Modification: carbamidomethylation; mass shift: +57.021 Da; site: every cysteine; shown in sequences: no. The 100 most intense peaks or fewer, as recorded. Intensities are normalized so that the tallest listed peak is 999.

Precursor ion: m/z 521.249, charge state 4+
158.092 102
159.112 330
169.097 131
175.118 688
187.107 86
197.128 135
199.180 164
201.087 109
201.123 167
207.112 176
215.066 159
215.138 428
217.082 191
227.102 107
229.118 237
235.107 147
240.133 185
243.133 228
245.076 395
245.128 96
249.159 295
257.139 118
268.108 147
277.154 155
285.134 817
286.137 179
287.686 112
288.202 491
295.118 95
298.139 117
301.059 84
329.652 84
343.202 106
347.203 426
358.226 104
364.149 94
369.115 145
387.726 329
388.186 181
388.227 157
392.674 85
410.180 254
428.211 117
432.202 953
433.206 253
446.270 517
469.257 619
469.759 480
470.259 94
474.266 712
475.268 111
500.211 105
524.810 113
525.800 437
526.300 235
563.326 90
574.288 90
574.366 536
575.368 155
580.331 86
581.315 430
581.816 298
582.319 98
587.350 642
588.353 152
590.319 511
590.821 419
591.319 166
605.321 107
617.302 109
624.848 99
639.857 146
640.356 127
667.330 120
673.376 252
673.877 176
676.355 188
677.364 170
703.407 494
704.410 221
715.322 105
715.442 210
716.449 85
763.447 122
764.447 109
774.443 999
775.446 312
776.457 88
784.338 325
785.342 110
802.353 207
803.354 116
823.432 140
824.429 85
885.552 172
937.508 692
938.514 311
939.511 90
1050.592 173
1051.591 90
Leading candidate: FGFPEGS[+79.9663]VELYAEKVATR picked at isotope +2 0.90
Modifications: phosphorylation on S7 | Elemental formula: C92H139N22O31P | Share of listed intensity explained: 44% | Backbone bonds with an ion: 10 of 17 | Protein match: Small ribosomal subunit protein uS3 (RPS3, P23396) | Residues the ladder does not order: F1-S7, A16-T17
Ions assigned:
- y1 +R, 175.118
- y3 +AT, 347.203
- y4 +V, 446.270
- y5 +K, 574.366
- y5 2+, 287.686
- y6 +E, 703.407
- y7 +A, 774.443
- y7 2+, 387.726
- y8 +Y, 937.508
- y8 2+, 469.257
- y9 +L, 1050.592
- y9 2+, 525.800
- y10 2+ +E, 590.319
- y11 2+ +V, 639.857
- y1-NH3, 158.092
- y6-H2O 2+, 343.202
- y10-H2O 2+, 581.315
- int YAE, 364.149
- y7 2+ iso1, 388.227
- y8 2+ iso1, 469.759
- y8 2+ iso2, 470.259
- y9 2+ iso1, 526.300
- y5 iso1, 575.368
- y10-H2O 2+ iso1, 581.816
- y10-H2O 2+ iso2, 582.319
- y10 2+ iso1, 590.821
- y10 2+ iso2, 591.319
- y11 2+ iso1, 640.356
- y6 iso1, 704.410
- y7 iso1, 775.446
- y8 iso1, 938.514
- y8 iso2, 939.511
- y9 iso1, 1051.591

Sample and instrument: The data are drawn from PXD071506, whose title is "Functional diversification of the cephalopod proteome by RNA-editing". Organisms in this study: Homo sapiens and Doryteuthis pealeii. Digest: trypsin. The mass spectrometer used was Orbitrap Exploris 480, with HCD as the fragmentation method.